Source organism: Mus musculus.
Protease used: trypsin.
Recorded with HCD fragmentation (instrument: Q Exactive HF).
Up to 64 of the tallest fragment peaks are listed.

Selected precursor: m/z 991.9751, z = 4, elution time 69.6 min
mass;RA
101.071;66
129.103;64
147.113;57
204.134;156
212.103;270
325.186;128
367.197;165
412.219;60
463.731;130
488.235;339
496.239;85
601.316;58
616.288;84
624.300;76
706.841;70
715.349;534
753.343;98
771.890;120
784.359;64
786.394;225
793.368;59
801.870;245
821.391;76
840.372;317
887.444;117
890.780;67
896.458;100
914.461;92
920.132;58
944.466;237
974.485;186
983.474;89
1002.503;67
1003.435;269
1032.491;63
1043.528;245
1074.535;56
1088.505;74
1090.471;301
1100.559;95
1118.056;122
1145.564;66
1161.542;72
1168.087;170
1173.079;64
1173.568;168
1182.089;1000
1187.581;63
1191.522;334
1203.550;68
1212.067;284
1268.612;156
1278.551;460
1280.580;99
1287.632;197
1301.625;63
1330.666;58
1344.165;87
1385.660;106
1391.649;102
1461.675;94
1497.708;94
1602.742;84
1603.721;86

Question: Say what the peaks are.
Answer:
y1: 147.113
y2: 204.134
y3: 367.197
y4: 496.239
y5: 624.300
y6: 753.343
y7: 840.372
y8: 1003.435
y9: 1090.471
y10: 1191.522
y11: 1278.551
y12: 1391.649
y14: 1602.742
y14++: 801.870
y21++: 1161.542
y22++: 1212.067
y23++: 1268.612
y27++: 1461.675
b4: 488.235
b5: 616.288
b6: 715.349
b7: 786.394
b8: 887.444
b9: 944.466
b10: 1043.528
b11: 1100.559
b12: 1187.581
b13: 1301.625
b15++: 771.890
b19++: 1002.503
b21++: 1074.535
b22++: 1118.056
b23++: 1182.089
b25++: 1287.632
b26++: 1344.165
b26+++: 896.458
y1-H2O: 129.103
y14-NH3++: 793.368
y22-NH3++: 1203.550
b9-H2O++: 463.731
b14-NH3++: 706.841
b23-H2O++: 1173.079
b23-NH3++: 1173.568
int. PN: 212.103
int. PNL: 325.186
int. PNLS: 412.219
imm. Q: 101.071

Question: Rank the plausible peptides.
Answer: ERMAQVATGVGSNQITFGRGSSQPNLSTSYSEQEYGK
Posterior probability: 99%
Runners-up: none